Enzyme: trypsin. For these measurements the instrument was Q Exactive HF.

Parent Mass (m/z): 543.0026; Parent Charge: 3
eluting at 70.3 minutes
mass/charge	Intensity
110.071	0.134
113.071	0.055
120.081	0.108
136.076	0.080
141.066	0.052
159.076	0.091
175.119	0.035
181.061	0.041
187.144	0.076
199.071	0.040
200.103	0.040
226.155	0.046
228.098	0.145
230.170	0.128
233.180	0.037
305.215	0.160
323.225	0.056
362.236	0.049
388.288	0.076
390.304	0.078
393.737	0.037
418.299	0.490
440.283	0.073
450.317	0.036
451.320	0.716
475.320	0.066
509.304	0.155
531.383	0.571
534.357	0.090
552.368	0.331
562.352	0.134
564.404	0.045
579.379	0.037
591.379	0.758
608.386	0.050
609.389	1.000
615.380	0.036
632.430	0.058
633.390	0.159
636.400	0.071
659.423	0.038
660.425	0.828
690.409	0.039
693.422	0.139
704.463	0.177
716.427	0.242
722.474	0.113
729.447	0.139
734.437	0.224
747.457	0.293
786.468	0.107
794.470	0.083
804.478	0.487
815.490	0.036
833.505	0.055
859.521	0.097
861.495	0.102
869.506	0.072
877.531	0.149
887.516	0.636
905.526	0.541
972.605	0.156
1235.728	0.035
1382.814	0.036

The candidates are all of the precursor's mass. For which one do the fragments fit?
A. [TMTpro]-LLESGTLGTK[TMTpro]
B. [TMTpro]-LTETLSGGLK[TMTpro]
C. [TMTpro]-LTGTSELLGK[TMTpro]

Choose A, [TMTpro]-LLESGTLGTK[TMTpro]. Tally of matched b and y ions: 10 for A, 3 for B and 2 for C.

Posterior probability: 99%
Fragment ions: y1 (451.320), y2 (552.368), y3 (609.389), y4 (722.474), b1 (418.299), b2 (531.383), b3 (660.425), b4 (747.457), b5 (804.478), b6 (905.526), y2-H2O (534.357), y3-H2O (591.379), y4-H2O (704.463), b4-H2O (729.447), b5-H2O (786.468), b6-H2O (887.516), a1 (390.304), a3 (632.430), a6 (877.531), GT-H2O internal (141.066), GT internal (159.076), whole tag (305.215)